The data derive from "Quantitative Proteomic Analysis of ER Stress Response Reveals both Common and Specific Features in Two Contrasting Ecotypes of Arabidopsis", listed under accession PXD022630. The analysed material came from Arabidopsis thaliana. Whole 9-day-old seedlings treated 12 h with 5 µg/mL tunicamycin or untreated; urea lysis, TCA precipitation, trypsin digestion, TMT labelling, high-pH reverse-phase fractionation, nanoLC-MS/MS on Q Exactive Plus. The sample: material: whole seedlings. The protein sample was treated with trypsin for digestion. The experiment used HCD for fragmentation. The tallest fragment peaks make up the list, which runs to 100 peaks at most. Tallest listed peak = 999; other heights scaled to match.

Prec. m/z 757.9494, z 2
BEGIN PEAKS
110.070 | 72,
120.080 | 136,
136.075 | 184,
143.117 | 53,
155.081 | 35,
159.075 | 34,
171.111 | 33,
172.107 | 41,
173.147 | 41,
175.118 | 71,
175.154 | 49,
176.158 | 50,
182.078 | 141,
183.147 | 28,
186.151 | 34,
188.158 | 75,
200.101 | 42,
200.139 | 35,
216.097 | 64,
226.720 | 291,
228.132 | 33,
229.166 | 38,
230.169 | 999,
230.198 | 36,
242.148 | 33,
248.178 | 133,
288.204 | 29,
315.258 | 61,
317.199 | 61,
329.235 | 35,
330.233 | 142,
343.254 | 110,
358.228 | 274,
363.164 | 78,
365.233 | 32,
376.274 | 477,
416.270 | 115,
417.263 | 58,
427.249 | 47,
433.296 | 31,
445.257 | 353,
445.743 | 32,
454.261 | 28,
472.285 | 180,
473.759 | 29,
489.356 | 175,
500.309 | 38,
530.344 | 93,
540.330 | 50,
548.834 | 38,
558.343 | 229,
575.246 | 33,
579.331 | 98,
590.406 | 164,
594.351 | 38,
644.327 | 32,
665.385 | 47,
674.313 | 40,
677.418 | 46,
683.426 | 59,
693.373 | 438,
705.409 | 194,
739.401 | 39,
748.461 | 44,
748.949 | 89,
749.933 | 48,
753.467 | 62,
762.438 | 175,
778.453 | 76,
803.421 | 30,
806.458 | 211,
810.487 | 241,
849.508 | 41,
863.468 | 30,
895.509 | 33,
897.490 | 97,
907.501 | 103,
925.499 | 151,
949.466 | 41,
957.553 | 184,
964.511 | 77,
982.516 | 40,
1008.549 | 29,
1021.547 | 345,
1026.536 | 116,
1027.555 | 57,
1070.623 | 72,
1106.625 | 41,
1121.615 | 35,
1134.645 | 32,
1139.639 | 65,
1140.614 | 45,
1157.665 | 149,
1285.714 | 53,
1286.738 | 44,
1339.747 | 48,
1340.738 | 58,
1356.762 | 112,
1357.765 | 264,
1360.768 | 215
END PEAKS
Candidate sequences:
1. [TMT6plex]-QSLFGYTLK[TMT6plex] (99%)
Chemical formula: C66[13C]8H117N13[15N]2O18
Precursor mass error: -4.5 ppm
Bond coverage: 8 of 8
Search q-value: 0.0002
Neutral mass: 1513.884 Da
Stretches of unproven order: none
Fragment annotation:
ion	m/z
cleaved tag	230.169
y1	376.274
b2	445.257
b1	358.228
y5	810.487
b3	558.343
b4	705.409
imm Y	136.075
y6	957.553
y2	489.356
b5	762.438
y3	590.406
b6	925.499
y8	1157.665
a1	330.233
imm F	120.080
b7	1026.536
y8²⁺	579.331
a6	897.490
a3	530.344
precursor-H2O²⁺	748.949
y7	1070.623
b8	1139.639
y4	753.467
a2	417.263
b7 13C	1027.555
b3-H2O	540.330
b2-H2O	427.249
a4	677.418
b8-H2O	1121.615